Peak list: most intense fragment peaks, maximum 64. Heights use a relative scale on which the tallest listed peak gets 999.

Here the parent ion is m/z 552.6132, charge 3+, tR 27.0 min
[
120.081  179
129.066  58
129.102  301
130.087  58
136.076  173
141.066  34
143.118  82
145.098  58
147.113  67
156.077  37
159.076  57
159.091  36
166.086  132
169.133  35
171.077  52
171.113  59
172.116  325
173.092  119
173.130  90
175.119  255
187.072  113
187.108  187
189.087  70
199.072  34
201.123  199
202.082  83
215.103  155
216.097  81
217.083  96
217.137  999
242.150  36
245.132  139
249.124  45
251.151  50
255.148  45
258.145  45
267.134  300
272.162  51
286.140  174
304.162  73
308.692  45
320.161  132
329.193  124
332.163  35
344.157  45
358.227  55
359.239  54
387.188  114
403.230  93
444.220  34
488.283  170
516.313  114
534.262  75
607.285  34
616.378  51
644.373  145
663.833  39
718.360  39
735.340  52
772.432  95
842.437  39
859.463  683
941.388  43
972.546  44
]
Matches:
  DTLHETEDVKEAIR	strong, 90%
Mass error: +0.9 ppm
Matched intensity: 12%
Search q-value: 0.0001
Protein match: Cytochrome b-c1 complex subunit 7 (Uqcrb, Q9D855)
Position in protein: 36-49
Protein's organism: Mus musculus
Measured neutral mass: 1654.818 Da
Order not shown by the fragments: D1-T2, H4-D8, A12-I13
Annotated peaks: 175.119 y1 | 488.283 y4 | 217.083 b2 | 189.087 a2 | 358.227 y6^2 | 359.239 y3 | 616.378 y5 | 308.692 y5^2 | 941.388 b8 | 663.833 y11^2 | 199.072 b2-H2O

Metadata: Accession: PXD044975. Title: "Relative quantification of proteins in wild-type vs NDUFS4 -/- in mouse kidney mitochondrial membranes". Species of origin: Mus musculus. Conditions of this sample: material: kidney mitochondrial membranes; genotype: Ndufs4 knockout (-/-); health: Leigh syndrome model; time: age 4-5 weeks. The digest was prepared with trypsin. Recorded with HCD fragmentation (instrument: Q Exactive HF).